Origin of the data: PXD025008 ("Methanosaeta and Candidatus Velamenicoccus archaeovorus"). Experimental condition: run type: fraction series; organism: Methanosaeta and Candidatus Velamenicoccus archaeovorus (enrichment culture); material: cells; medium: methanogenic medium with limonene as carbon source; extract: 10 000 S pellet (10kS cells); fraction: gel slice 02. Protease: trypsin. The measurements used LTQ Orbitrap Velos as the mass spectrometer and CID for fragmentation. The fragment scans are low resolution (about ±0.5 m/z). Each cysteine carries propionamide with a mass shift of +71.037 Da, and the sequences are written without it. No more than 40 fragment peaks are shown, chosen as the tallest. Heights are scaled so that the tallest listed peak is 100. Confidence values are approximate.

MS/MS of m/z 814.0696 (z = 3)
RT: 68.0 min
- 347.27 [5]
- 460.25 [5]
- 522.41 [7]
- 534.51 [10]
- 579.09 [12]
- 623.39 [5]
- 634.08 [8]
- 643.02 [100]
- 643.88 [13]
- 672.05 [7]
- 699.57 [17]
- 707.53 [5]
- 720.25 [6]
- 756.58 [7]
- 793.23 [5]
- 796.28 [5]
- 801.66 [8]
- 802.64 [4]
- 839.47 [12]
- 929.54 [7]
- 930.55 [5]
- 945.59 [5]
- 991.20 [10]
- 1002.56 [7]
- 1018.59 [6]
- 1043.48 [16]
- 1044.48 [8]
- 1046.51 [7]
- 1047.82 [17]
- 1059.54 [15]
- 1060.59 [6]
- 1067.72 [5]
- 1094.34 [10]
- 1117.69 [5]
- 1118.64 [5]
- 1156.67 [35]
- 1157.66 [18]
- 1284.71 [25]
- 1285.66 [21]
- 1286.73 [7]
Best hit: AFAHEFILNLPQGYDTYIGDR [fairly confident]
Chemical formula: C113H162N28O33; Calculated monoisotopic mass: 2439.1859 Da; Matched intensity: 78%; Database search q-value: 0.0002; Observed mass: 2439.187 Da; Residues whose order the peaks leave open: A1-L8, P11-Q12, D15-T16, G19-R21
Matched peaks: 347.27 [y3], 460.25 [y4], 522.41 [b9++], 579.09 [b10++], 623.39 [y5], 634.08 [y11-H2O++], 643.02 [y11++], 699.57 [y12++], 756.58 [y13++], 801.66 [b14++], 839.47 [y7], 929.54 [b8], 930.55 [b8 13C], 991.20 [b17++], 1002.56 [y8], 1043.48 [b9], 1044.48 [b9 13C], 1047.82 [b18++], 1059.54 [y9], 1060.59 [y9 13C], 1156.67 [b10], 1157.66 [b10 13C], 1284.71 [y11], 1285.66 [y11 13C]